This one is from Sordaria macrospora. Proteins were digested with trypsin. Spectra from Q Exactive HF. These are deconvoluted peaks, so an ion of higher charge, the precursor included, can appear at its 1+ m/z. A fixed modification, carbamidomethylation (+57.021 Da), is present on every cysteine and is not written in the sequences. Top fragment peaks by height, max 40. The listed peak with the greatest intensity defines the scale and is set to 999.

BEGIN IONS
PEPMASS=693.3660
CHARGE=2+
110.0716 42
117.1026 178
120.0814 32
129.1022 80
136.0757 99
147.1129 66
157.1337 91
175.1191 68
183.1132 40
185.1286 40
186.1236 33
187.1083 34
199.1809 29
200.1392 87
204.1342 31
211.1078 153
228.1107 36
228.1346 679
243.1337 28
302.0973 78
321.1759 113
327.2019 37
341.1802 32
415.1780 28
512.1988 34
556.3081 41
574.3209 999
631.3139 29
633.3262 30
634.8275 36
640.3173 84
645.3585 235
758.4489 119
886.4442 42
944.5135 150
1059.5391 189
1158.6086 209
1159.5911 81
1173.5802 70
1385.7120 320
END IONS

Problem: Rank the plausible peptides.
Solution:
#1 VQVDGELAPGVSSK, 99%

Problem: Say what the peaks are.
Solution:
129.1022,y1-H2O
147.1129,y1
157.1337,internal LA-CO
185.1286,internal LA
187.1083,internal VS
200.1392,a2
211.1078,b2-NH3
228.1346,b2
243.1337,internal EL
302.0973,internal DGE
321.1759,y3
327.2019,b3
341.1802,internal PGVS
556.3081,y6-H2O
574.3209,y6
634.8275,y13-H2O++
645.3585,y7
758.4489,y8
944.5135,y10
1059.5391,y11
1158.6086,y12

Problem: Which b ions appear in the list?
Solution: b2 and b3.

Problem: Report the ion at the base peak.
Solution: m/z 574.3209 = y6; the last 6 residues (PGVSSK), charge 1+.

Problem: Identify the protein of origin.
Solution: 3-isopropylmalate dehydratase (SMACR_01760, A0A8S8ZY95), residues 180 to 193 (not unique: other genes encoding it, 1).